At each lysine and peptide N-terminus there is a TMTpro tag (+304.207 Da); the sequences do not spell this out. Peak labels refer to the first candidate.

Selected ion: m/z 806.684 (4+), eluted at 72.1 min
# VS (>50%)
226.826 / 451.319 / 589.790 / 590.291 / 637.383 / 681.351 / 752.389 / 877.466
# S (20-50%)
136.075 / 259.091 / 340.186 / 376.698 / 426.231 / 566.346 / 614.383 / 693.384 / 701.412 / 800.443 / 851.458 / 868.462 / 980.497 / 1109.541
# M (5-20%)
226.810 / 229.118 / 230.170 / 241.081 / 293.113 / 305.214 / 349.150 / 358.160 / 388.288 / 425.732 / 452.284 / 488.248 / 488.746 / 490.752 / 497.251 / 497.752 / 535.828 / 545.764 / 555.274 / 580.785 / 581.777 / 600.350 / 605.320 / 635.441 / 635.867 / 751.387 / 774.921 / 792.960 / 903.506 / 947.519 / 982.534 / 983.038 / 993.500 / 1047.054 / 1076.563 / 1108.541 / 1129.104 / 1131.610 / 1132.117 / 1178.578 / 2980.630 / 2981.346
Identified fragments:
m/z 136.08: immonium Y
m/z 305.21: whole tag
m/z 340.19: internal PIE
m/z 358.16: internal EVE
m/z 451.32: y1
m/z 535.83: b4(2+)
m/z 600.35: b5(2+)
m/z 614.38: y2
m/z 635.87: b6(2+)
m/z 693.38: b7(2+)
m/z 701.41: y3
m/z 868.46: b11-18(2+)
m/z 877.47: b11(2+)
m/z 903.51: y5
m/z 982.53: b13(2+)
m/z 983.04: b13(2+) M+1
m/z 1047.05: b14(2+)
m/z 1131.61: y7
Best hit: M[+15.9949]SKVEADLN[-17.0265]GTPIEVETTSYK
Reliability: leaning
Neutral mass: 3222.707 Da

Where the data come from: Cleavage enzyme: trypsin. Mass spectrometer used: Orbitrap Fusion Lumos.